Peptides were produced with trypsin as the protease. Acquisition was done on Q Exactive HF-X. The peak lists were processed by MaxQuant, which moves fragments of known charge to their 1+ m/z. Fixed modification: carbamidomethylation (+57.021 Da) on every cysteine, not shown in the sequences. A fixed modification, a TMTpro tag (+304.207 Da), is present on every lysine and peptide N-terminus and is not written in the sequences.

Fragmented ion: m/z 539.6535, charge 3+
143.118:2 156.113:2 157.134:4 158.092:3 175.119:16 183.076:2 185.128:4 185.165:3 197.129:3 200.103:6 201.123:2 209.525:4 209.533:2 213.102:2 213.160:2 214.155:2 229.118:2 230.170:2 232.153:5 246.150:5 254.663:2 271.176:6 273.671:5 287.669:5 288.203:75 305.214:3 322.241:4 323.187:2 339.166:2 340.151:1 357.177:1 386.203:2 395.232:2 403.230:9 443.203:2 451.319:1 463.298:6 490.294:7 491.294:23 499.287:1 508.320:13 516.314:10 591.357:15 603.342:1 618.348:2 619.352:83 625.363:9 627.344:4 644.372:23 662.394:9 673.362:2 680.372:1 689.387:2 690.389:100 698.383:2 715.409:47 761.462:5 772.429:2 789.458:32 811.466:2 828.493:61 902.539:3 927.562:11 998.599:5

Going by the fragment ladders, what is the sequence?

The 3+ precursor ion, m/z 539.6535, has neutral mass 1615.939 Da.

The y ions, taken from the C-terminus, build up from water plus a proton (19.018):
y1 175.119: +156.101 = R
y2 288.203: +113.084 = L/I
y3 403.230: +115.027 = D
y4 516.314: +113.084 = L/I
y5 644.372: +128.058 = Q
y6 715.409: +71.037 = A
y7 828.493: +113.084 = L/I
y8 927.562: +99.069 = V
y9 998.599: +71.037 = A
MH+ - last y ion: 618.35 = a gap consistent with Q + W, after taking off the terminal +304.21

b ions, from the N-terminus, starting at a proton (1.007):
b1 491.294: +490.287 = W with the terminal +304.21
b2 619.352: +128.058 = Q
b3 690.389: +71.037 = A
b4 789.458: +99.069 = V
b5 902.539: +113.081 = L/I

The peptide assignment is WQAVLAQIDLR, for which the calculated mass is 1615.937 Da. Note that the steps do not separate L from I.

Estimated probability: 0.99
Peaks accounted for: 157.13: int(LA-28) | 158.09: y1-17 | 175.12: y1 | 185.13: int(LA) | 185.17: int(VL-28) | 200.10: int(QA) | 201.12: int(ID-28) | 213.16: int(VL) | 229.12: int(ID) | 271.18: y2-17 | 288.20: y2 | 305.21: whole tag | 357.18: int(QID) | 386.20: y3-17 | 403.23: y3 | 463.30: a1 | 491.29: b1 | 499.29: y4-17 | 516.31: y4 | 591.36: a2 | 619.35: b2 | 627.34: y5-17 | 644.37: y5 | 662.39: a3 | 673.36: b3-17 | 690.39: b3 | 698.38: y6-17 | 715.41: y6 | 761.46: a4 | 772.43: b4-17 | 789.46: b4 | 811.47: y7-17 | 828.49: y7 | 902.54: b5 | 927.56: y8 | 998.60: y9